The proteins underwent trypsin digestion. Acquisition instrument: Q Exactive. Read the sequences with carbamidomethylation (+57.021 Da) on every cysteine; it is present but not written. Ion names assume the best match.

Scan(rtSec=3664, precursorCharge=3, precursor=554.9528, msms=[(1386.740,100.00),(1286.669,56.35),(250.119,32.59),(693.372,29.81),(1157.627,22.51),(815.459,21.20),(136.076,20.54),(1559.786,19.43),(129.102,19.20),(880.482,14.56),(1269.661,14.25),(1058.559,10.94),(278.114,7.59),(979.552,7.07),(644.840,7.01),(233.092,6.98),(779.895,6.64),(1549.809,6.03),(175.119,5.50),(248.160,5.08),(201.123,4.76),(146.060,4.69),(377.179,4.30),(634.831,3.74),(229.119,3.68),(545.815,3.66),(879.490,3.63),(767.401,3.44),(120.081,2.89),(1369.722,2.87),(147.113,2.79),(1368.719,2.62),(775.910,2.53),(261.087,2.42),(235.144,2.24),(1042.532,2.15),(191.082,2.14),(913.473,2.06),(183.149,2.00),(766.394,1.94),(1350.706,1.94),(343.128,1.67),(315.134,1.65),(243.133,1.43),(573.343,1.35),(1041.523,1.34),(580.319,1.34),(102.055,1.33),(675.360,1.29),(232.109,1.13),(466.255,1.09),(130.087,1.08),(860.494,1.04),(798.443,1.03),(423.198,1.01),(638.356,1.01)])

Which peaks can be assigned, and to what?
  175.119 y1 +R
  573.343 y4 +ELR
  1058.559 y8
  1157.627 y9 +V
  1286.669 y10 +E
  693.372 y11 2+ +V
  278.114 b2 +NY
  377.179 b3 +V
  798.443 y6-NH3
  913.473 y7-NH3
  1041.523 y8-NH3
  634.831 y10-H2O 2+
  1368.719 y11-NH3
  766.394 y12-NH3 2+
  261.087 b2-NH3
  250.119 a2
  201.123 int VE-CO
  229.119 int VE
  243.133 int LE
  102.055 imm(E)
  136.076 imm(Y)
  1369.722 y11-NH3 iso1

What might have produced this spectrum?
  NYVEVQDLEELRR (high, 99%)

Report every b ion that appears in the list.
b2 and b3.

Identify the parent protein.
Dynein axonemal heavy chain 7 (Dhc36C, A0A6H2EJG3), residues 2270 to 2282.